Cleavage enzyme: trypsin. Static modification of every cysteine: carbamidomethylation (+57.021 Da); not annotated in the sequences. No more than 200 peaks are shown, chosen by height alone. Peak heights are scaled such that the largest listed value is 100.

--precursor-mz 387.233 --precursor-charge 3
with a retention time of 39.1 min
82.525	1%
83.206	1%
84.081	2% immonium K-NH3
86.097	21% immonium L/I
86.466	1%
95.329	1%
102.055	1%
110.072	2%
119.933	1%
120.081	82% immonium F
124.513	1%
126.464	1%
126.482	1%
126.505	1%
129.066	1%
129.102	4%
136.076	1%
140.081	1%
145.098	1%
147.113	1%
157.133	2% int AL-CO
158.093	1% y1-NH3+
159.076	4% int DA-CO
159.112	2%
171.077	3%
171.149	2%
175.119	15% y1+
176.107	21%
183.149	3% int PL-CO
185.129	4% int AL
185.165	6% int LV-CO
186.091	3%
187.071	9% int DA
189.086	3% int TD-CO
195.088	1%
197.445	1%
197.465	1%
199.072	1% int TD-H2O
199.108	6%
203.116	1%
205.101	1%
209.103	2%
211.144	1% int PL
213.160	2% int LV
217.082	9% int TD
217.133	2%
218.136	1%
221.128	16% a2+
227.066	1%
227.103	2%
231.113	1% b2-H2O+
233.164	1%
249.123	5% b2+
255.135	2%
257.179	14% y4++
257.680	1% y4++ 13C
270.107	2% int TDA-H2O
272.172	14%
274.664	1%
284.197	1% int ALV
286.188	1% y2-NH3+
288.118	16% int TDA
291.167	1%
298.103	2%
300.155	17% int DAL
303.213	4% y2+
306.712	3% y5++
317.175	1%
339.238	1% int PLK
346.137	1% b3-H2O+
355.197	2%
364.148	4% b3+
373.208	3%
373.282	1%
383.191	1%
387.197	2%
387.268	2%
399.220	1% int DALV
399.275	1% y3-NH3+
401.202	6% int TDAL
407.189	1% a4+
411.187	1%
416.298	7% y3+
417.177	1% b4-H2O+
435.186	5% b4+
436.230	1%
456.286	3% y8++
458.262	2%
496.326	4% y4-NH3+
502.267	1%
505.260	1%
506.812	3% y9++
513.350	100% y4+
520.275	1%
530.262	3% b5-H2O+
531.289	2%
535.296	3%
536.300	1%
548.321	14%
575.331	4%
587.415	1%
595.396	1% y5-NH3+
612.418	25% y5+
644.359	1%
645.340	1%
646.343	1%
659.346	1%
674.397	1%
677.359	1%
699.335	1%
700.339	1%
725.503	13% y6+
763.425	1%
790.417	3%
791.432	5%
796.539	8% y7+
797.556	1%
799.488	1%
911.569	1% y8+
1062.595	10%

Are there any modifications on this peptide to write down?
Negative.

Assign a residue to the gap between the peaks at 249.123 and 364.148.
The gap amounts to 115.025; the matching residue is aspartate (D) at residue mass 115.027.

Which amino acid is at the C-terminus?
R, that is, arginine.

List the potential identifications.
FTDALVPLKR [0.99]

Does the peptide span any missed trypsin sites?
Count: 1. Location: after K9.

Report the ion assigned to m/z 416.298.
The annotation at m/z 416.298 is y3+, which stands for the last 3 residues (LKR), charge 1+.

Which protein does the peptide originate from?
Ketoreductase domain-containing protein (SMACR_03167, A0A8S9A2F2), residues 276 to 285.